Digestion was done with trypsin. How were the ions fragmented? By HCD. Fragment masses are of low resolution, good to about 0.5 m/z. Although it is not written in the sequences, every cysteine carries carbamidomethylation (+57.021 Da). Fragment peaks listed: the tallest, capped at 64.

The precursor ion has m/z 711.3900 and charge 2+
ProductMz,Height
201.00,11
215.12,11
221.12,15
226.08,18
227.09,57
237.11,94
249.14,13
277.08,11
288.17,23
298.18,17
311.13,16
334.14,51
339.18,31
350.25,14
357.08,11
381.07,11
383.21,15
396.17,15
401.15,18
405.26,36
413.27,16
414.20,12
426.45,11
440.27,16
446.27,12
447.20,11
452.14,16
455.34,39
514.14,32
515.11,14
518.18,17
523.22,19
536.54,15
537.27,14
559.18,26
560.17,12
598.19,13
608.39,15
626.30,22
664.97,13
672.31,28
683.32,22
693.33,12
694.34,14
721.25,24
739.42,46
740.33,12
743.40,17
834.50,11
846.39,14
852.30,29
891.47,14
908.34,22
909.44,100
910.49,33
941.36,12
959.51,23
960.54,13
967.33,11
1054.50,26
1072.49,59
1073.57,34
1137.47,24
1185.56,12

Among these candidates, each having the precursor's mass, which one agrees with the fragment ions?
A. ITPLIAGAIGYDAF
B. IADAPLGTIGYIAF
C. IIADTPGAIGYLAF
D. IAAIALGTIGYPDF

Option: C; peptide: IIADTPGAIGYLAF.

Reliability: confident
Identified fragments: 227.09 = b2, 237.11 = y2, 298.18 = b3, 350.25 = y3, 413.27 = b4, 514.14 = b5, 515.11 = b5 13C, 683.32 = y6, 721.25 = b8-H2O, 739.42 = b8, 740.33 = b8 13C, 834.50 = b9-H2O, 852.30 = b9, 891.47 = b10-H2O, 908.34 = y9, 909.44 = b10, 910.49 = b10 13C, 1054.50 = b11-H2O, 1072.49 = b11, 1073.57 = b11 13C, 1185.56 = b12